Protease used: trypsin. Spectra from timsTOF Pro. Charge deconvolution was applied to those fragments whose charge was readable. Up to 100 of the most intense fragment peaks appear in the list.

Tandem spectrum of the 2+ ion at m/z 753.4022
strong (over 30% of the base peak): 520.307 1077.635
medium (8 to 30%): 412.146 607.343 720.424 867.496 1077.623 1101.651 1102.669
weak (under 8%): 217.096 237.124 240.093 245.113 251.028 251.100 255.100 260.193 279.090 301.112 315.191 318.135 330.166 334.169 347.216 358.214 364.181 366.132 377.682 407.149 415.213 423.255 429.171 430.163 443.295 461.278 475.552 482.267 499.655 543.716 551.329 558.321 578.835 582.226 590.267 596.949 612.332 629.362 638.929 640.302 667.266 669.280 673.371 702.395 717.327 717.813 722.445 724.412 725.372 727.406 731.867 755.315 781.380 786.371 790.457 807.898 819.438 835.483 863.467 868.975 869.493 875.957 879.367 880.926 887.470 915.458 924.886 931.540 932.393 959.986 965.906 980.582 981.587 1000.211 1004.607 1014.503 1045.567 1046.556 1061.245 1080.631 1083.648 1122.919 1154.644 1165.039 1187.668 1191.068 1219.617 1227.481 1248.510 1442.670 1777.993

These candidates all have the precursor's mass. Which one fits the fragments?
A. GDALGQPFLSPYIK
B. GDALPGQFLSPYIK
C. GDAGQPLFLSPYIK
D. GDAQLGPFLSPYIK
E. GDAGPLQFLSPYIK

GDAGQPLFLSPYIK, labeled C. The b and y ion matches total 7 for A, 7 for B, 11 for C, 7 for D and 8 for E.

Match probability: 0.99
Fragment annotation: y2 (260.193), y3 (423.255), y4 (520.307), y5 (607.343), y6 (720.424), y7 (867.496), y8 (980.582), y9 (1077.635), b4 (301.112), b5 (429.171), b8 (786.371), y10-18 (1187.668), b5-17 (412.146), int. PLFLS (558.321)